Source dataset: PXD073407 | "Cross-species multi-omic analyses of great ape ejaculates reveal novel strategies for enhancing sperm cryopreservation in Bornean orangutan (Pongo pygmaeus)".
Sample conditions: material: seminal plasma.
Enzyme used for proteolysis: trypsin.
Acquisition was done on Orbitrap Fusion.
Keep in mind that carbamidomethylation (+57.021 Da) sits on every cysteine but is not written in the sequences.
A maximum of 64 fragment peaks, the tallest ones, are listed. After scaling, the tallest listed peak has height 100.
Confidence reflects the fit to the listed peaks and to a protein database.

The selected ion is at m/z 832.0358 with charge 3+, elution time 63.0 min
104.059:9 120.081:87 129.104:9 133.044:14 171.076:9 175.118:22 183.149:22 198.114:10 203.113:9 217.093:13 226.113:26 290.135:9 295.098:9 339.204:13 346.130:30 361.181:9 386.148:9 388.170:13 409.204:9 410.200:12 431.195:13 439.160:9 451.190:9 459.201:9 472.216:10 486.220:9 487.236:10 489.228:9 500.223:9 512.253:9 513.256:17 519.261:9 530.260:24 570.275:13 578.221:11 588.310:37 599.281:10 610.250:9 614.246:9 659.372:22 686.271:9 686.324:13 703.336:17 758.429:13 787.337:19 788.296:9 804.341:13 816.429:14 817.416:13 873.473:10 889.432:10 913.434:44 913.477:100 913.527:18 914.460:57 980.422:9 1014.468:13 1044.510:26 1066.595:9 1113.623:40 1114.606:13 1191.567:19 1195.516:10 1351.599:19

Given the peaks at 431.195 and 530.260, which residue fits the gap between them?
Observed difference: 99.065. Matching residue: valine (V). Residue mass: 99.068.

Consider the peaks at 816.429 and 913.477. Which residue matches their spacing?
That is a gap of 97.048, so it matches proline (P) (residue mass 97.053).

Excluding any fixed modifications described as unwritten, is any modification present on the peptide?
No, none to report.

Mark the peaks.
175.118 y1 +R; 361.181 y3 +AD; 588.310 y5 +VQ; 703.336 y6 +D; 816.429 y7 +L; 913.477 y8 +P; 1044.510 y9 +M; 1191.567 y10 +F; 1351.599 y11 +C; 431.195 b4; 530.260 b5 +V; 804.341 b7 +NC; 1014.468 b9 +PI; 472.216 y4-NH3; 512.253 b5-H2O; 120.081 imm(F); 133.044 imm(C(cam))

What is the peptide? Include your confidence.
TNTNVNCPIECFMPLDVQADR [confident]

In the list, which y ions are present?
y1, y3, y5, y6, y7, y8, y9, y10 and y11.

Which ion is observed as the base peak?
m/z 913.477 is y8: the last 8 residues (PLDVQADR), charge 1+.

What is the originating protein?
Fibronectin (FN1, A0A6D2WFV4, Pan troglodytes), residues 2452 to 2472 (not unique: other genes encoding it, 1).